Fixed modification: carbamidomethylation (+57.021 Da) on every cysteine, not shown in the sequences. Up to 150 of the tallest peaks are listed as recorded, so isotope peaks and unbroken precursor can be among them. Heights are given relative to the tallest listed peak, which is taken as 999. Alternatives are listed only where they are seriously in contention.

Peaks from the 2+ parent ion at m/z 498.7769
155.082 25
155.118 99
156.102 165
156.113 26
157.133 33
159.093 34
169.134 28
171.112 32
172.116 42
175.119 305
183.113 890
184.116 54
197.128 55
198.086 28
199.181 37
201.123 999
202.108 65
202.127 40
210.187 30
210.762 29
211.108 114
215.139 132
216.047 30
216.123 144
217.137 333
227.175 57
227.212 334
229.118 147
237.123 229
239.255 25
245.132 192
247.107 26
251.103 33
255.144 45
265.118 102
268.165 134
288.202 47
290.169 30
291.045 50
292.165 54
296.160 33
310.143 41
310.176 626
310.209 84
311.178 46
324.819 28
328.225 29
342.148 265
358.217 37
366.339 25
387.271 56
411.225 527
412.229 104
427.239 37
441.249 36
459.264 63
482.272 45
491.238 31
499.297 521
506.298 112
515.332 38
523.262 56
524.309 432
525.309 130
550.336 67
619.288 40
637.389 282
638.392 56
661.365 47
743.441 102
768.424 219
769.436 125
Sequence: EVMLLTYK [confident, 98%]
Modified residues: none; Matched intensity: 57%; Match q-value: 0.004; Protein: Diacylglycerol kinase iota (Dgki, D3YWQ0); Location: 661-668; Observed mass: 995.539 Da; Residues whose order the peaks leave open: E1-V2, Y7-K8
Matched peaks: 197.128 -> internal LT-H2O, 199.181 -> internal LL-CO, 201.123 -> a2, 202.127 -> a2 isotope, 211.108 -> b2-H2O, 215.139 -> internal LT, 217.137 -> internal ML-CO, 227.175 -> internal LL, 229.118 -> b2, 237.123 -> internal TY-CO, 245.132 -> internal ML, 247.107 -> internal TY-H2O, 265.118 -> internal TY, 292.165 -> y2-H2O, 310.176 -> y2, 311.178 -> y2 isotope, 328.225 -> internal LLT, 342.148 -> b3-H2O, 358.217 -> internal MLL, 411.225 -> y3, 412.229 -> y3 isotope, 459.264 -> internal MLLT, 506.298 -> y4-H2O, 524.309 -> y4, 525.309 -> y4 isotope, 637.389 -> y5, 638.392 -> y5 isotope, 768.424 -> y6

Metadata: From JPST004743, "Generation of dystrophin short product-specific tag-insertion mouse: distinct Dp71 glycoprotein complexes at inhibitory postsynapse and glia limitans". Source species: Mus musculus. Digestion was done with trypsin. MS/MS on Q Exactive, fragmentation by HCD.